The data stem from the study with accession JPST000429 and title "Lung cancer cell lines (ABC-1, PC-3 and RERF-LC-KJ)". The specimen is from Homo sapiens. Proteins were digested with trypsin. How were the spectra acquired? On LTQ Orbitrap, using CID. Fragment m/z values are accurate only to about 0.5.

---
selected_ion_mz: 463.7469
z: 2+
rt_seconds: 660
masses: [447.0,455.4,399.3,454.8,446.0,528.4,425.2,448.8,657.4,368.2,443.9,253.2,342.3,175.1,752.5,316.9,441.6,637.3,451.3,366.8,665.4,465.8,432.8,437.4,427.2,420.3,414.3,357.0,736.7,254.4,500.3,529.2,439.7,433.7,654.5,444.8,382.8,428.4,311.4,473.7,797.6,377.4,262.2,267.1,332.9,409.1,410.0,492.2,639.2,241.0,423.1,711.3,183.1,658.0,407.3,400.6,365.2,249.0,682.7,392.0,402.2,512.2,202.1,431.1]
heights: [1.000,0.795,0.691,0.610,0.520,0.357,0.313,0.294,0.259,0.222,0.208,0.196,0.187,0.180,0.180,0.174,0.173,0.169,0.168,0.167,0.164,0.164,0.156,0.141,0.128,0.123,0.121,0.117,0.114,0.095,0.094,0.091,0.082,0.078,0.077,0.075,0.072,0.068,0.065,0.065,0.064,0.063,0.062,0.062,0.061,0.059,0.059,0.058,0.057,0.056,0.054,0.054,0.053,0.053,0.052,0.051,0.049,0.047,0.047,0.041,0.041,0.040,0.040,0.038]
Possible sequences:
- LREEHSR 98%
Modified residues: none
Error: +6.8 ppm
Bonds covered: 5 of 6
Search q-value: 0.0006
Protein match: Envoplakin (EVPL, Q92817)
Residues: 1384-1390
Organism: Homo sapiens
Peak labels: y1 (175.1); b2-NH3 (253.2); y2 (262.2); y3 or b3 (399.3); y6^2+ (407.3); precursor-H2O^2+ (454.8); y4 (528.4); y4 13C (529.2); y5 (657.4); b5 (665.4); b6 (752.5)